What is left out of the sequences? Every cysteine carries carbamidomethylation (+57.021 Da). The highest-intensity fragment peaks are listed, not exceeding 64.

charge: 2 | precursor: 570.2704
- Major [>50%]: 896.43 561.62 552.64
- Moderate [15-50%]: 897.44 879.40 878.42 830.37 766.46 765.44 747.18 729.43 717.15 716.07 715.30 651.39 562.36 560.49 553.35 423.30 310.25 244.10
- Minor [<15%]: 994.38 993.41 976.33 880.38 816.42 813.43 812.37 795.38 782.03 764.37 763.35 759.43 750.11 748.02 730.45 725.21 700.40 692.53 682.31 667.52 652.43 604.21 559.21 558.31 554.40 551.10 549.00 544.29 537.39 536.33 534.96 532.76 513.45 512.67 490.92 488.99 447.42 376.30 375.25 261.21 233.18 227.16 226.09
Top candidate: DQMNDIIYK, probability 90%
Modified residues: none; Chemical formula: C49H78N12O17S; Calculated monoisotopic mass: 1138.5329 Da; Mass error: -5.8 ppm; Matched intensity: 46%; Bonds covered: 7 of 8; Measured neutral mass: 1138.526 Da
Explained peaks: 226.09 b2-H2O+; 227.16 b2-NH3+; 244.10 b2+; 310.25 y2+; 375.25 b3+; 423.30 y3+; 536.33 y4+; 561.62 prec-H2O++; 604.21 b5+; 651.39 y5+; 652.43 y5+ iso1; 765.44 y6+; 766.46 y6+ iso1; 812.37 b7-H2O+; 813.43 b7-NH3+; 830.37 b7+; 896.43 y7+; 897.44 y7+ iso1; 976.33 b8-NH3+; 993.41 b8+; 994.38 b8+ iso1

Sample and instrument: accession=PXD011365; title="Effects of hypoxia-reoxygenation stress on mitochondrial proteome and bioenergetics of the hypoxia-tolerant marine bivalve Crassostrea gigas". Organism of origin: Magallana gigas. Sample conditions: material: gill mitochondria; extract: phosphoprotein-enriched mitochondrial proteins. The proteins were cleaved with trypsin. Fragment tolerance: 0.5 m/z.